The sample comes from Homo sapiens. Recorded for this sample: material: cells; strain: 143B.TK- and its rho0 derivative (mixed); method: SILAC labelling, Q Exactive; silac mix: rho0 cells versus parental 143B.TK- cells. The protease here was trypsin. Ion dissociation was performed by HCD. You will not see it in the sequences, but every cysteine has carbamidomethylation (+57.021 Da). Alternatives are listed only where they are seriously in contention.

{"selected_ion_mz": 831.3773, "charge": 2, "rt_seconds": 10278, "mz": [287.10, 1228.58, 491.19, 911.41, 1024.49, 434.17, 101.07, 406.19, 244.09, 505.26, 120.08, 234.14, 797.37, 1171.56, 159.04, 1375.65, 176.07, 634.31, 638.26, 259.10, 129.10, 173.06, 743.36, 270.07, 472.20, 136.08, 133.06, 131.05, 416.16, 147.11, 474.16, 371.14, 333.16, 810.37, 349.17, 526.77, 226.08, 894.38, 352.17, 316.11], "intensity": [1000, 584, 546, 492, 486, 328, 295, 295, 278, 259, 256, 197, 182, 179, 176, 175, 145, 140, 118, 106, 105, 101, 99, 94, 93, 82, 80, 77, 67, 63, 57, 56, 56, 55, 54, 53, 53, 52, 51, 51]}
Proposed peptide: [Carbamyl]-DQFGFINYEVGDSK
How sure: 0.99
Also possible: none close
Modifications: carbamylation on the N-terminus; Share of listed intensity explained: 89%; Backbone bonds with an ion: 13 of 13; Protein match: Cold shock domain-containing protein E1 (CSDE1, O75534); Protein positions: 683-696; Observed mass: 1660.740 Da; Order taken from the database: none
Annotated peaks: Imm-Q at 101.07, Imm-F at 120.08, y1-H2O at 129.10, a1 at 131.05, Imm-Y at 136.08, y1 at 147.11, b1 at 159.04, internal GD at 173.06, y2 at 234.14, a2 at 259.10, b2-NH3 at 270.07, b2 at 287.10, internal QFG at 333.16, y3 at 349.17, internal FGF at 352.17, y4 at 406.19, b3-H2O at 416.16, b3 at 434.17, b4-NH3 at 474.16, b4 at 491.19, y5 at 505.26, y6 at 634.31, b5 at 638.26, y13-H2O²⁺ at 743.36, y7 at 797.37, y8-NH3 at 894.38, y8 at 911.41, y9 at 1024.49, y10 at 1171.56, y11 at 1228.58, y12 at 1375.65